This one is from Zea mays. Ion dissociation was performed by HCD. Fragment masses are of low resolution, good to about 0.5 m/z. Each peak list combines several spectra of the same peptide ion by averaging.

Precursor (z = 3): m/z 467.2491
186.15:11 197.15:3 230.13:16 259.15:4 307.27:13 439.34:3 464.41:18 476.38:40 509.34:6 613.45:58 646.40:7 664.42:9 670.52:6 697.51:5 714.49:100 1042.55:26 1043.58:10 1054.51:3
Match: LFPDNVTHISTR (prob. 90%)
Molecular formula: C62H98N18O19
Matched intensity: 81%
Cleavages seen: 5 of 11
Order not shown by the fragments: L1-P3, N5-V6, I9-R12
Peak identities:
y(2)-NH3	259.15
y(5)++	307.27
y(8)++	464.41
y(4)	476.38
y(5)	613.45
y(6)-NH3	697.51
y(6)	714.49
y(9)	1042.55
y(9) M+1	1043.58